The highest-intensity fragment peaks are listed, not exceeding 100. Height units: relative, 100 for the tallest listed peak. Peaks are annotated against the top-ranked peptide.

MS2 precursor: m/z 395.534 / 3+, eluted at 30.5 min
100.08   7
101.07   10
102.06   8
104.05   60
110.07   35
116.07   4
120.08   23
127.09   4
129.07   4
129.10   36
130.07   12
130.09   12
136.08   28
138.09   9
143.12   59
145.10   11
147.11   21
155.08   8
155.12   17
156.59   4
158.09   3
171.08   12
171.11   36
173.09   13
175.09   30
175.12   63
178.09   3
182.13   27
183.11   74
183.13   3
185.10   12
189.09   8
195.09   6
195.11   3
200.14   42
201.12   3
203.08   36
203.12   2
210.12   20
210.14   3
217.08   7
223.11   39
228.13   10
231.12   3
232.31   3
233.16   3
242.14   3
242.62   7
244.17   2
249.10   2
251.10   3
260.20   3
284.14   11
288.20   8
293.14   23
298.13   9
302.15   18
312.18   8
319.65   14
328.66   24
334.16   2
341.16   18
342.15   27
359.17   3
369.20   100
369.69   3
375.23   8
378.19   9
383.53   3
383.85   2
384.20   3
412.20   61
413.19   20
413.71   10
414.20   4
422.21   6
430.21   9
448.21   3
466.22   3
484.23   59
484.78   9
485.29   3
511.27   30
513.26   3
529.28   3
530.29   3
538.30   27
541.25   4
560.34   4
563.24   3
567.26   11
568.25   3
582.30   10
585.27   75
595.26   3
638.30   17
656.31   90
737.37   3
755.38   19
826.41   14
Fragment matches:
175.12: y1
312.18: y2
156.59: y2^2
369.20: y3
185.10: y3^2
484.23: y4
242.62: y4^2
585.27: y5
293.14: y5^2
656.31: y6
328.66: y6^2
755.38: y7
378.19: y7^2
826.41: y8
413.71: y8^2
228.13: b2
359.17: b3
430.21: b4
529.28: b5
158.09: y1-NH3
466.22: y4-H2O
567.26: y5-H2O
568.25: y5-NH3
284.14: y5-H2O^2
638.30: y6-H2O
319.65: y6-H2O^2
737.37: y7-H2O
210.12: b2-H2O
341.16: b3-H2O
342.15: b3-NH3
412.20: b4-H2O
511.27: b5-H2O
582.30: b6-H2O
101.07: a1
200.14: a2
143.12: int AV-CO
145.10: int AT-CO
155.08: int AT-H2O
171.11: int AV
173.09: int AT
175.09: int MA-CO
189.09: int TD-CO
195.09: int GH
203.08: int MA
203.12: int VM-CO
217.08: int TD
231.12: int VM
302.15: int VMA
104.05: immonium M
110.07: immonium H
First choice: QVMAVATDGHR
Confidence: 99%
Modifications: none
Chemical formula: C48H81N17O16S
Calculated mass: 1183.5768 Da
Bonds covered: 9 of 10
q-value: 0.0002
Measured neutral mass: 1183.580 Da

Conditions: Proteins were cut into peptides with trypsin. Instrument: Q Exactive HF (fragmentation by HCD).